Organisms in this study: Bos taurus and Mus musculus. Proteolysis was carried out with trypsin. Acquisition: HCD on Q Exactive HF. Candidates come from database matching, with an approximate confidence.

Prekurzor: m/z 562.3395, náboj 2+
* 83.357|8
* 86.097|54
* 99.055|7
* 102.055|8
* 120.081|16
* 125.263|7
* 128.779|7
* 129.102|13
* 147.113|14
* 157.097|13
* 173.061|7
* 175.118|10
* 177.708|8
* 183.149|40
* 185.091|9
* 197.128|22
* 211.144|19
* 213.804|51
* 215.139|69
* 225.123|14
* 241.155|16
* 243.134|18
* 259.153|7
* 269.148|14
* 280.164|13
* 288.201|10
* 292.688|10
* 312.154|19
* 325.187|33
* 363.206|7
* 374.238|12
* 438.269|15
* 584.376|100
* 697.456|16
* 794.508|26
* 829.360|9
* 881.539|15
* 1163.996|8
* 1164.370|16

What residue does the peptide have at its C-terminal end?
Lysine, written K.

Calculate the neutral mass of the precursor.
Take the m/z, subtract 1.00728, multiply what remains by 2, and you get 1122.664 Da.

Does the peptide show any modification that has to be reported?
No, none to report.

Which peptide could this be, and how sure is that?
* ELSPLPLNLK (0.99)

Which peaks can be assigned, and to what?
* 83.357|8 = none
* 86.097|54 = immonium L/I
* 99.055|7 = none
* 102.055|8 = a1
* 120.081|16 = none
* 125.263|7 = none
* 128.779|7 = none
* 129.102|13 = y1-H2O
* 147.113|14 = y1
* 157.097|13 = internal SP-CO
* 173.061|7 = none
* 175.118|10 = none
* 177.708|8 = none
* 183.149|40 = internal PL-CO
* 185.091|9 = internal SP
* 197.128|22 = none
* 211.144|19 = internal PL
* 213.804|51 = none
* 215.139|69 = a2
* 225.123|14 = b2-H2O
* 241.155|16 = none
* 243.134|18 = b2
* 259.153|7 = none
* 269.148|14 = none
* 280.164|13 = none
* 288.201|10 = none
* 292.688|10 = y5^2
* 312.154|19 = b3-H2O
* 325.187|33 = internal PLN
* 363.206|7 = none
* 374.238|12 = y3
* 438.269|15 = internal LPLN
* 584.376|100 = y5
* 697.456|16 = y6
* 794.508|26 = y7
* 829.360|9 = none
* 881.539|15 = y8
* 1163.996|8 = none
* 1164.370|16 = none

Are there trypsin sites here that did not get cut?
There are none.

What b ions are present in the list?
b2.

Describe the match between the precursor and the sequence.
Calculated m/z 562.3397 implies an error of -0.4 ppm.

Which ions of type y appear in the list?
y1, y3, y5, y6, y7 and y8.